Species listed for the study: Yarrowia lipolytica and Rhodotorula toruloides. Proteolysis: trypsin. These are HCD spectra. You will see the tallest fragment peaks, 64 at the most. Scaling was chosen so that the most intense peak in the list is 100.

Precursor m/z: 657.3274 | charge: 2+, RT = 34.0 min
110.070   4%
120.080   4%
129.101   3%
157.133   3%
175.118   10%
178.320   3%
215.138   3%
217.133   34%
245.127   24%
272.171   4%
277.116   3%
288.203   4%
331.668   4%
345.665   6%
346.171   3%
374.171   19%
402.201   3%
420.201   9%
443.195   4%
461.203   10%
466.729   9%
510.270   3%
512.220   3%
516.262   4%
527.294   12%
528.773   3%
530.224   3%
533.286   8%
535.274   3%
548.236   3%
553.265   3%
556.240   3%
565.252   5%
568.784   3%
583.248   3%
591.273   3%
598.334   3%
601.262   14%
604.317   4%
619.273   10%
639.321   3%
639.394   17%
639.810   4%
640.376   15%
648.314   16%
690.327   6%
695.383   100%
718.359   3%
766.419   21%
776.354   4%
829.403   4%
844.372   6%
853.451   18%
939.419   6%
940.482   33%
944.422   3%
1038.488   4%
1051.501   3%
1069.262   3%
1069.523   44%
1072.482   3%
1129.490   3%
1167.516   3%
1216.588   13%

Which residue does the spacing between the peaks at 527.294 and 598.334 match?
Gap of 71.040 observed, consistent with residue mass 71.037 for alanine (A).

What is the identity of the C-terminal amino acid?
Arginine (R)

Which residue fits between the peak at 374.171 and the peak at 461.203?
For a gap of 87.032, the match is serine (S), with residue mass 87.032.

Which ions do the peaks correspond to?
120.080 immonium F; 175.118 y1; 217.133 a2; 245.127 b2; 272.171 y2; 277.116 internal FE; 346.171 a3; 374.171 b3; 443.195 b4-H2O; 461.203 b4; 510.270 y5-NH3; 527.294 y5; 530.224 b5-H2O; 535.274 y11++; 548.236 b5; 591.273 a6; 598.334 y6; 601.262 b6-H2O; 619.273 b6; 648.314 precursor-H2O++; 695.383 y7; 766.419 y8; 853.451 y9; 940.482 y10; 1051.501 y11-H2O; 1069.523 y11; 1216.588 y12

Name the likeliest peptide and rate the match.
  PFESSAPAPSAPR [high]

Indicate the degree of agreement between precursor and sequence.
Since the calculated m/z is 657.3279, the error works out to -0.7 ppm.

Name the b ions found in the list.
b2, b3, b4, b5 and b6.